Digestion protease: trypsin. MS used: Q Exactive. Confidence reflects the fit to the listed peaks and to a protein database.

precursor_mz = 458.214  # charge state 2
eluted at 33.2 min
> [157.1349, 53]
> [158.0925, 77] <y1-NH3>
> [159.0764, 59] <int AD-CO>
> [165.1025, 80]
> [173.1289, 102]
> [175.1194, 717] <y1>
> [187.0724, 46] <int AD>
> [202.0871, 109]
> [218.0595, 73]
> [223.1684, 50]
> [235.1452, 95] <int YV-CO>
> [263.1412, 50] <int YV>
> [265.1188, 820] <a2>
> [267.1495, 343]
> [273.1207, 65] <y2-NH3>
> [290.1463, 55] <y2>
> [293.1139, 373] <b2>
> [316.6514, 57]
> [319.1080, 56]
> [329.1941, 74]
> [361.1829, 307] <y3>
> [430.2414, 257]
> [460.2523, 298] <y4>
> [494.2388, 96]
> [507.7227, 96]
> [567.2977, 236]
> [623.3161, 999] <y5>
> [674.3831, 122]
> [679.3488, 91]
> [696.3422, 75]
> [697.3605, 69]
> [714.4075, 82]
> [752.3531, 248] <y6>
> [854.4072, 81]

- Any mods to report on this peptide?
  The answer is no.

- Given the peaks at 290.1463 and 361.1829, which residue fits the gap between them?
  A difference of 71.0366 is observed; it matches alanine (A), residue mass 71.0371.

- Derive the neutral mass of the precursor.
  Using (m/z − 1.00728) × 2, the mass is 914.413 Da.

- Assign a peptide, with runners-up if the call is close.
  YEYVADR, 99%

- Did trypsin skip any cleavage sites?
  The peptide contains none.